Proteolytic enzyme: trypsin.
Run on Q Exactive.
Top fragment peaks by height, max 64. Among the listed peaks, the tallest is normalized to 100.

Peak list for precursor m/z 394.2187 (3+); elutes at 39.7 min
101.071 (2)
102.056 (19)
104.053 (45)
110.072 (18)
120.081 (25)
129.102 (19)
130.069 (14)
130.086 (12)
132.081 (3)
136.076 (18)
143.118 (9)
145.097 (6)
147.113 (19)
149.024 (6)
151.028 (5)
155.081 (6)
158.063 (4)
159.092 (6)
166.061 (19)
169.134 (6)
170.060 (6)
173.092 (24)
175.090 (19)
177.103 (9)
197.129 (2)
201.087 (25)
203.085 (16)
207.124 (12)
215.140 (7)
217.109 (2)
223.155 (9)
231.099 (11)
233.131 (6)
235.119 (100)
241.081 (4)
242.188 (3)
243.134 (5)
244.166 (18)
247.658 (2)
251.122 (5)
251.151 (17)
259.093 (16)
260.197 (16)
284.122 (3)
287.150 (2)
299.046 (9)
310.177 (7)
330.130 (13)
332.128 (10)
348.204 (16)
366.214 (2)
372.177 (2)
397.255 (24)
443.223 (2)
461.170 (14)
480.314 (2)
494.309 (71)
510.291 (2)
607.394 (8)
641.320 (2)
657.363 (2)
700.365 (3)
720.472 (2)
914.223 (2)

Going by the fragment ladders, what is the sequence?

Precursor m/z 394.2187 at 3+ works out to 1179.634 Da neutral mass.

y series, C-terminal end first, starting from the mass of water plus a proton (19.018):
y1 147.113: +128.095 = K
y2 260.197: +113.084 = L/I
y3 397.255: +137.058 = H
y4 494.309: +97.054 = P
y5 607.394: +113.085 = L/I
y6 720.472: +113.078 = L/I
Delta (MH+ - last y): 460.17 = unidentified residues

Here is the b series, read from the N-terminus and starting from a proton (1.007):
b2 203.085: +202.078 = a gap that may be A + M, or D + S, or T + T (this step gives no order)
b3 332.128: +129.043 = E
b4 461.170: +129.042 = E

These steps get as far as [202.078]EELLPHLK, leaving the gaps open. Leu and Ile weigh the same, so both are written L.

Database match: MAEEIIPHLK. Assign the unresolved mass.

Gap 202.078 -> MA (202.078)
Peptide mass: 1179.632 Da (calculated).

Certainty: 0.99
Fragment ions:
147.11: y1
260.20: y2
397.26: y3
494.31: y4
247.66: y4 2+
607.39: y5
720.47: y6
203.09: b2
332.13: b3
461.17: b4
129.10: y1-H2O
130.09: y1-NH3
242.19: y2-H2O
175.09: a2
330.13: int AEE
348.20: int IPH
372.18: int EEI
102.06: immonium E
104.05: immonium M
110.07: immonium H